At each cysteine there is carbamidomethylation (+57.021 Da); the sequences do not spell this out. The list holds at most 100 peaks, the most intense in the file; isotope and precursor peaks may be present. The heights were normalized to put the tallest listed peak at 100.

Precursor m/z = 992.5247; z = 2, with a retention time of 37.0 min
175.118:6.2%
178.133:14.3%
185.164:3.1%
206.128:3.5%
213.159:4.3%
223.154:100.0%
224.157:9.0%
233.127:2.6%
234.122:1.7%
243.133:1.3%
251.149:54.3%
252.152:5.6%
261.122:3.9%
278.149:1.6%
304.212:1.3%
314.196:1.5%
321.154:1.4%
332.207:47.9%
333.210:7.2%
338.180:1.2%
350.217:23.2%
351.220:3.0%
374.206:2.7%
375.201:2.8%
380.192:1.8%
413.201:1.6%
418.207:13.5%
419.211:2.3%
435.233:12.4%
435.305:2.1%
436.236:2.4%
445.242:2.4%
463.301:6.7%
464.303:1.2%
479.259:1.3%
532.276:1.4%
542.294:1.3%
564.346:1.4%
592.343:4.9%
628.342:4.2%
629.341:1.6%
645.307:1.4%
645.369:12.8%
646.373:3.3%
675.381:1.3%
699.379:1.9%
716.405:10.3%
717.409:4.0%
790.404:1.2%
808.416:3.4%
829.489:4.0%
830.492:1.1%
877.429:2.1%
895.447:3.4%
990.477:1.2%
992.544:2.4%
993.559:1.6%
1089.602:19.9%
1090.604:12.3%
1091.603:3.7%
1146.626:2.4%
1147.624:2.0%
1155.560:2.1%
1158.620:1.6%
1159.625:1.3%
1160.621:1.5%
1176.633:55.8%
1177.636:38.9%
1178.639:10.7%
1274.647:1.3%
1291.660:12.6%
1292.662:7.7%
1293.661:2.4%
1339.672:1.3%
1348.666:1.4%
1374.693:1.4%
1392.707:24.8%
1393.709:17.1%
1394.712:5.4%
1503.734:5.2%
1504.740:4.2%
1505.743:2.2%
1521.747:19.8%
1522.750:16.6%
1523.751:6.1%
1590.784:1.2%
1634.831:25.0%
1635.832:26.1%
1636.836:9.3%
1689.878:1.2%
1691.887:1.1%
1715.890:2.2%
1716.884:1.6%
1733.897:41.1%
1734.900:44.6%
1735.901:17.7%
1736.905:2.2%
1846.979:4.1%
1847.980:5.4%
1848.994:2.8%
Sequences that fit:
  HIVLETDSPYLAPIPYR, probability 0.99
Formula: C93H142N22O26
Theoretical neutral mass: 1983.0466 Da
Backbone bonds with an ion: 14 of 16
Source protein: Hydrolase, TatD family (Fjoh_1278, A5FKF0)
Position in protein: 202-218
Taxon: Flavobacterium johnsoniae
Residues whose order the peaks leave open: P9-Y10, P13-I14
Interpreted peaks:
- 223.154: a2
- 1176.633: y10
- 251.149: b2
- 332.207: b3-H2O
- 1734.900: y15 13C
- 1733.897: y15
- 1177.636: y10 13C
- 1635.832: y14 13C
- 1634.831: y14
- 1392.707: y12
- 350.217: b3
- 1089.602: y9
- 1521.747: y13
- 1735.901: y15 13C2
- 1393.709: y12 13C
- 1522.750: y13 13C
- 418.207: y3-NH3
- 645.369: y5
- 1291.660: y11
- 435.233: y3
- 1090.604: y9 13C
- 1178.639: y10 13C2
- 716.405: y6
- 1636.836: y14 13C2
- 224.157: a2 13C
- 1292.662: y11 13C
- 333.210: b3-H2O 13C
- 463.301: b4
- 175.118: y1
- 1523.751: y13 13C2
- 252.152: b2 13C
- 1847.980: y16 13C
- 1394.712: y12 13C2
- 1503.734: y13-H2O
- 592.343: b5
- 213.159: internal IV
- 1504.740: y13-H2O 13C
- 628.342: y5-NH3
- 1846.979: y16
- 717.409: y6 13C
- 829.489: y7
- 261.122: internal PY
- 1091.603: y9 13C2
- 808.416: b7
- 895.447: b8
- 646.373: y5 13C
- 185.164: internal IV-CO
- 351.220: b3 13C
- 1848.994: y16 13C2
- 374.206: internal PYL
- 233.127: internal PY-CO
- 436.236: y3 13C
- 445.242: internal PYLA
- 1293.661: y11 13C2
- 419.211: y3-NH3 13C
- 1736.905: y15 13C3
- 1715.890: y15-H2O
- 1505.743: y13-H2O 13C2
- 435.305: a4
- 1155.560: b10
- 877.429: b8-H2O
- 699.379: y6-NH3
- 1158.620: y10-H2O
- 1716.884: y15-H2O 13C
- 629.341: y5-NH3 13C
- 1160.621: y10-H2O 13C2
- 564.346: a5
- 321.154: y2-NH3
- 1374.693: y12-H2O
- 542.294: internal PYLAP
- 243.133: internal LE
- 675.381: b6-H2O
- 1159.625: y10-H2O 13C
- 1339.672: b12
- 790.404: b7-H2O
- 338.180: y2
- 464.303: b4 13C
- 830.492: y7 13C

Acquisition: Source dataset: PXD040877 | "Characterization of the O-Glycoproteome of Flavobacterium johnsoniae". The biological material was derived from Flavobacterium johnsoniae UW101. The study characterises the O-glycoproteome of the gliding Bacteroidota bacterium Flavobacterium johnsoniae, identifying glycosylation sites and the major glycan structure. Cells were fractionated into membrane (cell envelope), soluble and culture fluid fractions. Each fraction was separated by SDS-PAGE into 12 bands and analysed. Conditions of this sample: strain: UW101; material: soluble fraction; extract: SDS-PAGE gel bands, trypsin digest. The protease here was trypsin. Instrument of acquisition: Orbitrap Fusion Lumos.